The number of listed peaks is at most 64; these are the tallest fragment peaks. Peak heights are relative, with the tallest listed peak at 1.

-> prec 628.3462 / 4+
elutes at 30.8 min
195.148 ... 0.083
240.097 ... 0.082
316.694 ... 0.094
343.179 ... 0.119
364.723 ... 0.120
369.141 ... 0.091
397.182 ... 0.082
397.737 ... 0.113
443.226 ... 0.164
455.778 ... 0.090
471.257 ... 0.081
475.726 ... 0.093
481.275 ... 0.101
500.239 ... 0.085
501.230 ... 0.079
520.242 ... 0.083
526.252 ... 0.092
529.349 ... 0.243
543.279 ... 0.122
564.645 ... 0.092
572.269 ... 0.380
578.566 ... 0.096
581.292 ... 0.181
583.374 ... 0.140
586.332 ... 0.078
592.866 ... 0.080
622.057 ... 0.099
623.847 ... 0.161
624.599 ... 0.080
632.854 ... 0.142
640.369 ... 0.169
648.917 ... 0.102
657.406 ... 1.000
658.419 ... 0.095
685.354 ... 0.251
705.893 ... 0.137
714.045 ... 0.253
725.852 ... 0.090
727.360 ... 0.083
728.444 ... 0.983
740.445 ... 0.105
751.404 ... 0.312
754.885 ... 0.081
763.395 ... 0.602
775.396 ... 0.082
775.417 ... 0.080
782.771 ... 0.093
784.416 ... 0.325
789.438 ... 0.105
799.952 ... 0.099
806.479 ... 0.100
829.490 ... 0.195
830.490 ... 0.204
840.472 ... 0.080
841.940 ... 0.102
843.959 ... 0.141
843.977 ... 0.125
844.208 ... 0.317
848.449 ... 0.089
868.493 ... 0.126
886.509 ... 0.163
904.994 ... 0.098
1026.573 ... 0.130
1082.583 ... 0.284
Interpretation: GKEQELVQAVKAEDVGTAQRLLQ (confident)
Modifications: none | Calculated mass: 2509.3500 Da | Precursor mass error: +2.3 ppm | Source protein: Caskin-1 (Caskin1, Q6P9K8) | Organism: Mus musculus
Ion assignments: 343.179 is b6++; 364.723 is y6++; 443.226 is b4+; 500.239 is int EQEL; 529.349 is y4+; 572.269 is b5+; 623.847 is p-H2O++++; 632.854 is b12-NH3++; 640.369 is y5-NH3+; 657.406 is y5+; 685.354 is b6+; 705.893 is b13++; 728.444 is y6+; 754.885 is b14-NH3++; 763.395 is b14++; 784.416 is b7+; 799.952 is y15++; 829.490 is y7+; 830.490 is y7+ 13C; 868.493 is y8-H2O+; 886.509 is y8+; 904.994 is y17-NH3++; 1082.583 is b10+

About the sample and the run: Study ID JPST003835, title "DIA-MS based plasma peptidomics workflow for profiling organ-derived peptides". Species sampled: Mus musculus. Sample conditions: material: cerebellum; extract: endogenous peptide extract. The peptides were analyzed without enzymatic digestion. Measurements were performed with timsTOF HT as the instrument.